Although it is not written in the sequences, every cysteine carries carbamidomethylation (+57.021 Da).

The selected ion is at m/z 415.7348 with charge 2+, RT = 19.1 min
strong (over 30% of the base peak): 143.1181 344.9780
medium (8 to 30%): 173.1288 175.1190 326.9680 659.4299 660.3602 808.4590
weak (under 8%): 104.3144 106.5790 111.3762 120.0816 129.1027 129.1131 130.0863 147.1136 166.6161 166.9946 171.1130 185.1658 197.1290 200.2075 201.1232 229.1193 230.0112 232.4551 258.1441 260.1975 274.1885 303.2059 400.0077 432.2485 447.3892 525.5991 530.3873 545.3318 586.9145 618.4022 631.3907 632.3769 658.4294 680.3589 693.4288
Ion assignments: 129.1027 [y1-18], 130.0863 [y1-17], 143.1181 [a2], 147.1136 [y1], 171.1130 [b2], 258.1441 [a3], 303.2059 [y3], 432.2485 [y4], 545.3318 [y5], 660.3602 [y6]
Proposed peptides:
#1 GLDIEGVK - probable
Molecular formula: C36H63N9O13
Calculated monoisotopic mass: 829.4545 Da
Share of listed intensity explained: 23%
Bond coverage: 5 of 7
Neutral mass: 829.455 Da

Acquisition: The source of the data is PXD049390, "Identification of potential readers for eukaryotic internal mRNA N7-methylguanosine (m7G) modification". The specimen is from Homo sapiens. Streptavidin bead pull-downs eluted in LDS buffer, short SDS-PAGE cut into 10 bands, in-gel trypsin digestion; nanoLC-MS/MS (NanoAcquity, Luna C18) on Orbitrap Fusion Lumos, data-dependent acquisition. Experimental condition: strain: HepG2; material: cell lysate; extract: biotinylated RNA probe streptavidin pull-down; fraction: gel band 04. Peptides were produced with trypsin as the protease. Spectrometer: Orbitrap Fusion Lumos.